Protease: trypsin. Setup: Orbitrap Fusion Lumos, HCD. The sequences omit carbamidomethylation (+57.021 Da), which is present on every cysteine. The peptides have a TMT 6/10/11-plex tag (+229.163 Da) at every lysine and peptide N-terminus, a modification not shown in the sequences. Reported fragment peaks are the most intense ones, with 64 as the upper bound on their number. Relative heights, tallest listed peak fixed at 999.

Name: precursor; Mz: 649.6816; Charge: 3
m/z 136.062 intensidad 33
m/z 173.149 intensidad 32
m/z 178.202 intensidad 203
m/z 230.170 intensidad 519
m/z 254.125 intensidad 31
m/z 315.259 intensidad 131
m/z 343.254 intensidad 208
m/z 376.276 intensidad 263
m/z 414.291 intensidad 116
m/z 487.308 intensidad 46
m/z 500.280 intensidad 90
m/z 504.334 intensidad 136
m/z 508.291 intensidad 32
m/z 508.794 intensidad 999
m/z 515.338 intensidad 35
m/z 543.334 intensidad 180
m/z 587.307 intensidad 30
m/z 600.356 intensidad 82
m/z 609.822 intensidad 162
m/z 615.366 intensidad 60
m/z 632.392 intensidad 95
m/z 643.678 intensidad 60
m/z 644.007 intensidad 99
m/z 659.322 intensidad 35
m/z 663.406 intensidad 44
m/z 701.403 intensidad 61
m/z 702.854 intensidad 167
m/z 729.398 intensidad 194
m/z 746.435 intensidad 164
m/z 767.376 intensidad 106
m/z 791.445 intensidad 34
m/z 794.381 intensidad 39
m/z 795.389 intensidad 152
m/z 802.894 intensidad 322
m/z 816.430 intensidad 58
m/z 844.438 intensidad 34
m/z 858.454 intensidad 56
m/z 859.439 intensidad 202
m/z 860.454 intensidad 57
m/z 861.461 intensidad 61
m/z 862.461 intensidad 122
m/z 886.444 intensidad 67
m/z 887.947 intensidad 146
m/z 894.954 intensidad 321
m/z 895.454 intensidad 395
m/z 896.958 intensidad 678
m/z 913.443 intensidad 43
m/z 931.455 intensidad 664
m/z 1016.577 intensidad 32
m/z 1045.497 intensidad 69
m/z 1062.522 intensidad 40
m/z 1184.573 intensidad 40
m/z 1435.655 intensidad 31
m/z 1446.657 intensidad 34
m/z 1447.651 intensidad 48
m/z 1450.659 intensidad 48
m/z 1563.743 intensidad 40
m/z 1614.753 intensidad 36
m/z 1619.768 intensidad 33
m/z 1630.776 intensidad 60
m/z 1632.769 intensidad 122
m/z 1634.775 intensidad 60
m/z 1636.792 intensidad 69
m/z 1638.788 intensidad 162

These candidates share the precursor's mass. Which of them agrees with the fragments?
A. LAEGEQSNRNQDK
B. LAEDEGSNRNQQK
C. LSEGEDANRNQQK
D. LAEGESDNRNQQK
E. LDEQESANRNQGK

D, sequence LAEGESDNRNQQK.

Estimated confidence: 0.99
Interpreted peaks: 230.170 cleaved tag, 315.259 a1, 343.254 b1, 376.276 y1, 414.291 b2, 487.308 y2-NH3, 500.280 y6-NH3^2, 504.334 y2, 508.794 y6^2, 515.338 a3, 543.334 b3, 600.356 b4, 609.822 y8^2, 615.366 y3-NH3, 632.392 y3, 643.678 parent-H2O^3, 644.007 parent-NH3^3, 701.403 a5, 702.854 y10^2, 729.398 b5, 746.435 y4, 767.376 y11^2, 794.381 y12-NH3^2, 802.894 y12^2, 816.430 b6, 913.443 b7-H2O, 931.455 b7, 1016.577 y6, 1045.497 b8, 1184.573 b9-NH3